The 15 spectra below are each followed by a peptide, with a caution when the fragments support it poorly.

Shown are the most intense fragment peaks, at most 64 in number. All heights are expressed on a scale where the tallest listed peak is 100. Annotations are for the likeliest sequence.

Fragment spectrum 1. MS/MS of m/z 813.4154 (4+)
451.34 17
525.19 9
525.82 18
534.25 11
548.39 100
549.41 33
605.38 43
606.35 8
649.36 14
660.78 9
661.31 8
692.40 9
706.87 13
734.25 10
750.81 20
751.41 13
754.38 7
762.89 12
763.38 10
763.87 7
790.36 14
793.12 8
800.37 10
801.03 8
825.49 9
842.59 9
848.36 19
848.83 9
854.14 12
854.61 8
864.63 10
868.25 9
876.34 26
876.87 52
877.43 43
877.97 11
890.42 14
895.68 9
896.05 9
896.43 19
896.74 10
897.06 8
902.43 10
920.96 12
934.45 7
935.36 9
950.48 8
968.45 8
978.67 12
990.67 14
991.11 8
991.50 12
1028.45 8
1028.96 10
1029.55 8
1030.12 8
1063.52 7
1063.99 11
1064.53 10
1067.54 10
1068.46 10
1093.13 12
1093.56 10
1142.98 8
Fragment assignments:
mz,ion
451.34,y1 +K[TMTpro]
548.39,y2 +P
605.38,y3 +G
692.40,y4 +S
1028.45,y16²⁺
968.45,b6
1067.54,b7 +V
876.87,b13²⁺
877.43,y6-NH3
950.48,b6-H2O
549.41,y2+i
606.35,y3+i
Candidate: [TMTpro]-C[Carbamidomethyl]ELSSSVQTDINLPYLTMDSSGPK[TMTpro]
Certainty: 0.90
Bonds covered: 8 of 23; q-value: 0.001; Precursor neutral mass: 3249.632 Da

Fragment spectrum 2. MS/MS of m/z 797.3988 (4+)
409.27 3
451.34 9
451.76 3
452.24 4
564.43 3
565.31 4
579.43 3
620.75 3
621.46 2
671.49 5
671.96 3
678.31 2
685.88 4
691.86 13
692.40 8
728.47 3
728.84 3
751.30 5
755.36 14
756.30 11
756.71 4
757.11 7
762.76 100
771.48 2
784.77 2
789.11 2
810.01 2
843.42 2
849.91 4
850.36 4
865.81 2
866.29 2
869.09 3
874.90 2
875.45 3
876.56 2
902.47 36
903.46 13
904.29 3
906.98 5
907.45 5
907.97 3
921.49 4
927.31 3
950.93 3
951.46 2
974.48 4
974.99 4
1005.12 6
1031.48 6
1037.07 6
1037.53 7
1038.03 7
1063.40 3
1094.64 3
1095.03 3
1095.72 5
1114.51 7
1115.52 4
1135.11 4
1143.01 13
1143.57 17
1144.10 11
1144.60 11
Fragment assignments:
mz,ion
409.27,y3 +AYR
565.31,y5 +GV
751.30,y7 +GE
728.47,y11²⁺
906.98,y14²⁺ +DEL
1037.07,y16²⁺ +PY
691.86,y16³⁺
1094.64,y17²⁺ +D
1143.57,y18²⁺ +P
762.76,y18³⁺
755.36,b4
902.47,b5 +F
1114.51,b7 +PD
903.46,b5+i
1115.52,b7+i
Candidate: [TMTpro]-EYTGFPDPYDELNTGK[TMTpro]GEGVAYR
Certainty: 0.99
Bonds covered: 9 of 22; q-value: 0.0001; Precursor neutral mass: 3185.566 Da

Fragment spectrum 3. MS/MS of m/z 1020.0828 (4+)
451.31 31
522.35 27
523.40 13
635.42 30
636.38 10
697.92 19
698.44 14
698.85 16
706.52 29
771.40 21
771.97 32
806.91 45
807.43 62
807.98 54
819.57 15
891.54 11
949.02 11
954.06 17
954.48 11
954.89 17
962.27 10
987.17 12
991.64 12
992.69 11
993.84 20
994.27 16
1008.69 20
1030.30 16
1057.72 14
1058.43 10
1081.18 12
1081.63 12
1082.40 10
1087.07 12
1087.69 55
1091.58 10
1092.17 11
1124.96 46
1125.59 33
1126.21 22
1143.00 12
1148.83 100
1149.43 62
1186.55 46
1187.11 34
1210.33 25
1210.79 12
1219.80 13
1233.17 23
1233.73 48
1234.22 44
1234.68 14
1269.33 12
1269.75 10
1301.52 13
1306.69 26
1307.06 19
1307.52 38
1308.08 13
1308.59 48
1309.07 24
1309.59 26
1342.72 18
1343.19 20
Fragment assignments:
mz,ion
451.31,y1 +K[TMTpro]
522.35,y2 +A
635.42,y3 +L
706.52,y4 +A
819.57,y5 +L
1091.58,y15²⁺
1149.43,y16²⁺ +D
1233.17,y18²⁺ +PA
1342.72,y20²⁺ +FA
697.92,b7²⁺
771.40,b8²⁺ +F
807.43,b9²⁺ +A
954.06,b18³⁺
987.17,b19³⁺ +V
1124.96,b23³⁺
991.64,y7 or y13²⁺
523.40,y2+i
636.38,y3+i
Candidate: [TMTpro]-K[TMTpro]LGNNC[Carbamidomethyl]VFAPADVTSEK[TMTpro]DVQTALALAK[TMTpro]
Certainty: 0.99
Bonds covered: 12 of 26; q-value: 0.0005; Precursor neutral mass: 4076.302 Da

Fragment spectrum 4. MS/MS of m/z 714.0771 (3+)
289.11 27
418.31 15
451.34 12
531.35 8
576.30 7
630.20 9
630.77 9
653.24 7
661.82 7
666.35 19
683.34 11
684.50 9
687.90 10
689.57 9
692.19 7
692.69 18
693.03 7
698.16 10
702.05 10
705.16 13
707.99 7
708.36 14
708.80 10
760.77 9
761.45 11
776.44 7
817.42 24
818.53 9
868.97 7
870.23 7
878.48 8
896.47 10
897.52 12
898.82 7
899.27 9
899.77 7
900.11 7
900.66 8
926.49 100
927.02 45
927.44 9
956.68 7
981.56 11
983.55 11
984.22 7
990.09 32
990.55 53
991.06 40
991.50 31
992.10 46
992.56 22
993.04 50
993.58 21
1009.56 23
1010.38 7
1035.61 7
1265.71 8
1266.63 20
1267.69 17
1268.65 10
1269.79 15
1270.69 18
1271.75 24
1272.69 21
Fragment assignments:
mz,ion
289.11,y2 +NR
683.34,y9²⁺
576.30,b3 +[TMTpro]-GTI
776.44,b5 +TV
653.24,b10²⁺
868.97,b11²⁺ +K[TMTpro]
926.49,b12²⁺ +D
983.55,b13²⁺ +N
708.36,precursor-H2O³⁺
Candidate: [TMTpro]-GTITVSAQELK[TMTpro]DNR
Certainty: 0.90
Bonds covered: 6 of 13; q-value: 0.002; Precursor neutral mass: 2139.209 Da

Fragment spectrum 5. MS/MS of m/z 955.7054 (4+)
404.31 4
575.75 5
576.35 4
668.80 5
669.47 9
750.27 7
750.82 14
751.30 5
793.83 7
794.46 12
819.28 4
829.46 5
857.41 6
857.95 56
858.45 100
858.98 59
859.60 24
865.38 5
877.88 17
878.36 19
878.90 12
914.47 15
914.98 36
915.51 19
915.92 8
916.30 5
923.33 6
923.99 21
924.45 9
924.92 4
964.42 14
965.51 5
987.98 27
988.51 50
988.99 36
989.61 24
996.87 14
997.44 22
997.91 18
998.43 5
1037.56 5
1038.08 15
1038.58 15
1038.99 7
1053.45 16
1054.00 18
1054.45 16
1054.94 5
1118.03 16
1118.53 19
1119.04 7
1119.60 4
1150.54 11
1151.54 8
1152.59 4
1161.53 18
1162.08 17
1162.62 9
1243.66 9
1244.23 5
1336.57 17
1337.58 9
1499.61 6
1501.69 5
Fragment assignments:
mz,ion
857.95,y16²⁺
914.47,y17²⁺ +L
988.51,y18²⁺ +F
1037.56,y19²⁺ +V
1118.03,y20²⁺ +C[Carbamidomethyl]
1161.53,y21²⁺ +S
404.31,b1 +[TMTpro]-V
964.42,b6
1150.54,b7 +W
1336.57,b9 +GE
1499.61,b10 +Y
1053.45,b15²⁺
1243.66,y12-NH3
965.51,b6+i
1151.54,b7+i
1337.58,b9+i
Candidate: [TMTpro]-VDSDDQWGEYSC[Carbamidomethyl]VFLPEPMGTANIQLHGPPR
Certainty: 0.90
Bonds covered: 10 of 30; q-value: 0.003; Precursor neutral mass: 3818.792 Da

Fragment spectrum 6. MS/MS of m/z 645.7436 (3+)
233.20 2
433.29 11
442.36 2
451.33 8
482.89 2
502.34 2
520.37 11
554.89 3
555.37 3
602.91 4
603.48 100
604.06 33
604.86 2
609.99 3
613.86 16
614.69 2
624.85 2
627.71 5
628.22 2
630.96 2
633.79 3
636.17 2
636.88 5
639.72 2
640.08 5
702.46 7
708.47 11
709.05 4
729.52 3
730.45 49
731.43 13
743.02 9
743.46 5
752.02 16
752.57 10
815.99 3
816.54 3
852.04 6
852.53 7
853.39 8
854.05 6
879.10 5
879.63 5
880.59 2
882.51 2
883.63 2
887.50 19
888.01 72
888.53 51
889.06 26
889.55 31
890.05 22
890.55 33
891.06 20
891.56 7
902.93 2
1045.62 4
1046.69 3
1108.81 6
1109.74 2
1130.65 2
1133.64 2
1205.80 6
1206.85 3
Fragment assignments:
mz,ion
451.33,y1 +K[TMTpro]
883.63,y2 +K[TMTpro]
442.36,y2²⁺
1108.81,y4 +PQ
554.89,y4²⁺
1205.80,y5 +P
603.48,y5²⁺
708.47,y7²⁺ +PL
752.02,y8²⁺ +S
433.29,b1 +[TMTpro]-Q
520.37,b2 +S
730.45,b4 +PL
502.34,b2-H2O
743.02,b8²⁺ or y8-H2O²⁺
731.43,b4+i
1109.74,y4+i
1206.85,y5+i
Candidate: [TMTpro]-QSPLPPQK[TMTpro]K[TMTpro]
Certainty: 0.99
Bonds covered: 6 of 8; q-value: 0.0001; Precursor neutral mass: 1934.209 Da

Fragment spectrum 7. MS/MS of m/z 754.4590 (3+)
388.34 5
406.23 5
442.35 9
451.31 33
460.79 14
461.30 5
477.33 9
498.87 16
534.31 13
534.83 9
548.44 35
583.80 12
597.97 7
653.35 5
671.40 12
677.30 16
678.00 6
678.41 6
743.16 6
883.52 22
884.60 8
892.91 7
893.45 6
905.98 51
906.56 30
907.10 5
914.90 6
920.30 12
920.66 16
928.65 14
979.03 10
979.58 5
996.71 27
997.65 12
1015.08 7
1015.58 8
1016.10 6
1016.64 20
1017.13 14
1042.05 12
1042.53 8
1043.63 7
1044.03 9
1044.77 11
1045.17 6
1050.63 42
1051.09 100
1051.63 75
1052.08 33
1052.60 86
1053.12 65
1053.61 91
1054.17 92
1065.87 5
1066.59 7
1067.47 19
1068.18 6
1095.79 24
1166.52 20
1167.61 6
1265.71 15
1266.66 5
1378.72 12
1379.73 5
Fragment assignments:
mz,ion
451.31,y1 +K[TMTpro]
883.52,y2 +K[TMTpro]
442.35,y2²⁺
996.71,y3 +L
498.87,y3²⁺
1095.79,y4 +V
597.97,y5²⁺ +V
671.40,y6²⁺ +F
892.91,y10²⁺
928.65,y11²⁺ +A
406.23,b1 +[TMTpro]-T
477.33,b2 +A
677.30,b4 +AE
920.66,b6 +NE
460.79,b6²⁺
1067.47,b7 +F
534.31,b7²⁺
1166.52,b8 +V
583.80,b8²⁺
1265.71,b9 +V
1378.72,b10 +L
905.98,b11²⁺ +K[TMTpro]
548.44,b3 or y4²⁺
884.60,y2+i
997.65,y3+i
1167.61,b8+i
1266.66,b9+i
1379.73,b10+i
Candidate: [TMTpro]-TAAENEFVVLK[TMTpro]K[TMTpro]
Certainty: 0.99
Bonds covered: 9 of 11; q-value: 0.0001; Precursor neutral mass: 2260.355 Da

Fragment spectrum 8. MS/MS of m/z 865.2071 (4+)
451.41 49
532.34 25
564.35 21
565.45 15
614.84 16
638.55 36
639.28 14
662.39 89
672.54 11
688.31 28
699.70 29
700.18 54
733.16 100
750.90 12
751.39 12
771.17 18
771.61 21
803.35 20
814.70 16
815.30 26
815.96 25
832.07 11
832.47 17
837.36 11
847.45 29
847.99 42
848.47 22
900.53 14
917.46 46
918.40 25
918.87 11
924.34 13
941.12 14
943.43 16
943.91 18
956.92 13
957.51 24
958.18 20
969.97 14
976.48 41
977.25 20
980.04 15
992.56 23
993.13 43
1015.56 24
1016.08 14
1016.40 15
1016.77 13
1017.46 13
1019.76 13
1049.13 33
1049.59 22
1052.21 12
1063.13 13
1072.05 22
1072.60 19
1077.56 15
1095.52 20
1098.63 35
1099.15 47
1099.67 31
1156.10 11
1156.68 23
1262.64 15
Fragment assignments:
mz,ion
532.34,y4
688.31,y6 +GV
803.35,y7 +D
917.46,y8 +N
1262.64,y11 +DMV
1049.13,b14²⁺
1098.63,b15²⁺ +V
1156.10,b16²⁺ +D
992.56,b13²⁺ or y18-H2O²⁺
918.40,y8+i
Candidate: [TMTpro]-TLGLYGK[TMTpro]DQQEAALVDMVNDGVEDLR
Certainty: 0.90
Bonds covered: 7 of 25; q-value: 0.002; Precursor neutral mass: 3456.799 Da

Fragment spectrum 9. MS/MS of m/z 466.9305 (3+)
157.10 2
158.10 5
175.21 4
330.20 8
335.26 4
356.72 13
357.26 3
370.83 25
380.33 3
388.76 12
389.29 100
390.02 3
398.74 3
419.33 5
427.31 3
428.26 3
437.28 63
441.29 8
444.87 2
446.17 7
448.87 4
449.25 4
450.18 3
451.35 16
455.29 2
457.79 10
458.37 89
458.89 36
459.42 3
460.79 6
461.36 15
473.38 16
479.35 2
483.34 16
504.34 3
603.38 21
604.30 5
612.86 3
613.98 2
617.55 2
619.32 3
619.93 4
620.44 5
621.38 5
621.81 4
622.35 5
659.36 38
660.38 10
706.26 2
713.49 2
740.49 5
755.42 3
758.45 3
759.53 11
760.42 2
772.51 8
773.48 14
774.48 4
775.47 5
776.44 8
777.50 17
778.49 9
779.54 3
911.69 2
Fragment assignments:
mz,ion
175.21,y1 +R
659.36,y6
330.20,y6²⁺
398.74,y7²⁺ +H
504.34,b2 +[TMTpro]-AQ
603.38,b3 +V
740.49,b4 +H
370.83,b4²⁺
419.33,b5²⁺ +P
612.86,b9²⁺
157.10,y1-H2O
158.10,y1-NH3
461.36,precursor-H2O³⁺
604.30,b3+i
660.38,y6+i
Candidate: [TMTpro]-AQVHPSSVNR
Certainty: 0.90
Bonds covered: 5 of 9; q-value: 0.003; Precursor neutral mass: 1397.770 Da

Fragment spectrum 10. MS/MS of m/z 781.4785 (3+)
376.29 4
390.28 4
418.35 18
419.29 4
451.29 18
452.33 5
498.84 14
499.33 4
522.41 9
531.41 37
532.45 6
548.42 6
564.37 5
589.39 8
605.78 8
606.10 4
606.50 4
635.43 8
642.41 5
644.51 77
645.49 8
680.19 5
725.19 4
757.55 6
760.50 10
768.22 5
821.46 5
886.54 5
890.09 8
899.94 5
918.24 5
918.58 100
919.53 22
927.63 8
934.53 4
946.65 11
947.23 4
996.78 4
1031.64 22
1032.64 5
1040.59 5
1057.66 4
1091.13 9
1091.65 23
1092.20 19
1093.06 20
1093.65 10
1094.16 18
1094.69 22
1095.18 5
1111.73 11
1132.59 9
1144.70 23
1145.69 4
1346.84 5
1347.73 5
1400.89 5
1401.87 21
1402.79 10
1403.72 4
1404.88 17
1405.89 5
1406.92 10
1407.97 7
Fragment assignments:
mz,ion
451.29,y1 +K[TMTpro]
564.37,y2 +L
996.78,y3 +K[TMTpro]
498.84,y3²⁺
1111.73,y4 +D
606.10,y5²⁺ +V
934.53,y11²⁺
376.29,b1 +[TMTpro]-A
589.39,b3 +VN
1132.59,b8
1346.84,b10 +VD
890.09,b11²⁺ +K[TMTpro]
1093.65,y4-H2O
1094.69,y4-NH3
946.65,b6 or b12²⁺
452.33,y1+i
1347.73,b10+i
Candidate: [TMTpro]-AVNPFLADVDK[TMTpro]LK[TMTpro]
Certainty: 0.90
Bonds covered: 8 of 12; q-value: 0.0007; Precursor neutral mass: 2341.414 Da

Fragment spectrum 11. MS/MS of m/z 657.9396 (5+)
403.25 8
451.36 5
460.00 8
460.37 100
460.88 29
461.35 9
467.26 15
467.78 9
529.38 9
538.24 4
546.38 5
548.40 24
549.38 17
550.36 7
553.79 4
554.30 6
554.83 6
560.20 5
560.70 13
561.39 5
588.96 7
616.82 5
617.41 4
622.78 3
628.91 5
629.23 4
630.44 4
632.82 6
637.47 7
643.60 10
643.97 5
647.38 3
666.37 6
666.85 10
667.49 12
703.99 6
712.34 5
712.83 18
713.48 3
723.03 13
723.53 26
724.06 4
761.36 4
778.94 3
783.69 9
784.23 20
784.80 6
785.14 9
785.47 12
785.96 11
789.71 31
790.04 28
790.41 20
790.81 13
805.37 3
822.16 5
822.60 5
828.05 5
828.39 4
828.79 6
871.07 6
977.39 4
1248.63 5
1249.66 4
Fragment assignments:
mz,ion
822.60,y4
460.37,y5²⁺ +P
529.38,b2 +[TMTpro]-SH
805.37,b4 +FE
403.25,b4²⁺
467.26,b5²⁺ +Q
789.71,b17³⁺
560.70,y11³⁺ or b6²⁺
Candidate: [TMTpro]-SHFEQWGTLTDC[Carbamidomethyl]VVMRDPNTK[TMTpro]R
Certainty: 0.90
Bonds covered: 5 of 21; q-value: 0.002; Precursor neutral mass: 3284.662 Da

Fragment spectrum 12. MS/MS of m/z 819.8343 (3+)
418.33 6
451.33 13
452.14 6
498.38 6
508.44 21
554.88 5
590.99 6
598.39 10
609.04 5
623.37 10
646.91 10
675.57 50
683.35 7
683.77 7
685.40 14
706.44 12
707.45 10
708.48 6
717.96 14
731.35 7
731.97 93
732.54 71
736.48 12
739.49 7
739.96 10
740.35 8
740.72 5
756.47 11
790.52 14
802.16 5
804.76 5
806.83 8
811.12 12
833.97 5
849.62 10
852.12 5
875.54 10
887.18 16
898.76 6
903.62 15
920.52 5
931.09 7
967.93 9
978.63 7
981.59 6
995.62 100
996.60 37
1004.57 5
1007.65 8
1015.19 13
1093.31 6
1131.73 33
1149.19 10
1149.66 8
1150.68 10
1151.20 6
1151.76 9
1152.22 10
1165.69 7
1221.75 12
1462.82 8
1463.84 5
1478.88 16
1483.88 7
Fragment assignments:
mz,ion
451.33,y1 +K[TMTpro]
598.39,y2 +F
685.40,y3 +S
756.47,y4 +A
995.62,y7 +PAA
498.38,y7²⁺
1165.69,y9 +GI
1478.88,y12 +EAL
739.96,y12²⁺
646.91,b6²⁺
1462.82,b8 +GI
731.97,b8²⁺
887.18,b12²⁺
739.49,y4-NH3
675.57,y11²⁺ or b7²⁺
452.14,y1+i
996.60,y7+i
1463.84,b8+i
Candidate: [TMTpro]-ELK[TMTpro]EALGIPAAASFK[TMTpro]
Certainty: 0.99
Bonds covered: 7 of 14; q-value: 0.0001; Precursor neutral mass: 2456.481 Da

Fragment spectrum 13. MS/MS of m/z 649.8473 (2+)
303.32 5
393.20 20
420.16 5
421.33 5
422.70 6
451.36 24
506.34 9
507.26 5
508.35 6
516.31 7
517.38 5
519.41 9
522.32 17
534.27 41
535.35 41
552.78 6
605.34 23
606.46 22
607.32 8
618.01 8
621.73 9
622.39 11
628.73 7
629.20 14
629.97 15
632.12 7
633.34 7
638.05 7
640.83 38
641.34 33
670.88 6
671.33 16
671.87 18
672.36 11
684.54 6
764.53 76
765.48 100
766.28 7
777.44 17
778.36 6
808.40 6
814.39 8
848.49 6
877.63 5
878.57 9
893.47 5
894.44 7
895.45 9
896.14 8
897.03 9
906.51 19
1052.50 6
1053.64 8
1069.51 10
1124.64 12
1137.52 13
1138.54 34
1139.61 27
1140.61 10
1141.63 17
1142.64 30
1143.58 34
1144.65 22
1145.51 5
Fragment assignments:
mz,ion
393.20,y3 +FAR
522.32,y4 +E
893.47,y7 +LEE
519.41,b2 +[TMTpro]-TL
777.44,b4 +EE
906.51,b5 +E
1053.64,b6 +F
1124.64,b7 +A
633.34,y5-H2O
640.83,precursor-H2O²⁺
778.36,b4+i
Candidate: [TMTpro]-TLEEEFAR
Certainty: 0.80
Precursor neutral mass: 1297.680 Da

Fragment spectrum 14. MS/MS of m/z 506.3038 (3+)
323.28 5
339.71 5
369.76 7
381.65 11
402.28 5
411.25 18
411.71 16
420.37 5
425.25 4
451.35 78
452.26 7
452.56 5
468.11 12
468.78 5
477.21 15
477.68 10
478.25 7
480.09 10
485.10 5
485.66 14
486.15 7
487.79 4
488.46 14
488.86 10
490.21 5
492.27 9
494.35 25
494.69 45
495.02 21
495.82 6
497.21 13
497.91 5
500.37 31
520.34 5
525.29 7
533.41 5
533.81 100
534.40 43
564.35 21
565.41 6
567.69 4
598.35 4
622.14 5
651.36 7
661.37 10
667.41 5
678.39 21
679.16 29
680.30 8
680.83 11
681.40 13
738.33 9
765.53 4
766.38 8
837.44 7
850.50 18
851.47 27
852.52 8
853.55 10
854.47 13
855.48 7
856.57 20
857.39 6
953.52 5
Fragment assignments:
mz,ion
451.35,y1 +K[TMTpro]
564.35,y2 +L
678.39,y3 +N
497.91,y6²⁺ +QST
533.41,y7²⁺ +A
651.36,b3 +[TMTpro]-FAQ
738.33,b4 +S
369.76,b4²⁺
420.37,b5²⁺ +T
953.52,b6 +N
477.21,b6²⁺
661.37,y3-NH3
488.86,y6-H2O²⁺
411.25,b5-H2O²⁺
500.37,precursor-H2O³⁺
565.41,y2+i
Candidate: [TMTpro]-FAQSTNLK[TMTpro]
Certainty: 0.98
Bonds covered: 7 of 7; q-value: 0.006; Precursor neutral mass: 1515.890 Da

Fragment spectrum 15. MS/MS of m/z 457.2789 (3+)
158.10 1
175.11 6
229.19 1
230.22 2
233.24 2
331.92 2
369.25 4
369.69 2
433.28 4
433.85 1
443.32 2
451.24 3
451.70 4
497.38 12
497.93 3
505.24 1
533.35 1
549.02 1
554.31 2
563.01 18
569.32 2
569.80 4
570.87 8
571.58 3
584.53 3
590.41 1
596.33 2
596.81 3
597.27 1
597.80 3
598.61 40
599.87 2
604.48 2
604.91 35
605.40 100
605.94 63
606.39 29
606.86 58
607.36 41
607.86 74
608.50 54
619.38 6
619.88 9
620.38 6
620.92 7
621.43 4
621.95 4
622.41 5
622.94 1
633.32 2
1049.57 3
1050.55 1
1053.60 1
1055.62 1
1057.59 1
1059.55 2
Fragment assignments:
mz,ion
175.11,y1 +R
596.33,y4 +QRH
Candidate: [TMTpro]-QARLQRHR picked at isotope +1
Certainty: 0.45
Precursor neutral mass: 1368.815 Da (M+1 peak)

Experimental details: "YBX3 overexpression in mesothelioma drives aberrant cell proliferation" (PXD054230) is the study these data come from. The biological material was derived from Homo sapiens. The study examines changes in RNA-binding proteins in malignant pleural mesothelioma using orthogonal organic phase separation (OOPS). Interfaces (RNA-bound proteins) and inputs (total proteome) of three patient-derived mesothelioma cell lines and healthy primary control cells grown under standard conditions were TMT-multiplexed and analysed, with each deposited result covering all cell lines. The sample: material: cultured cells; mixed conditions: mesothelioma patient-derived cell lines 7T, 8T, 13T and healthy primary control cells. Proteolysis: trypsin. MS2 spectra: CID, acquired on Orbitrap Fusion Lumos. Expect fragment mass errors of up to 0.5 m/z.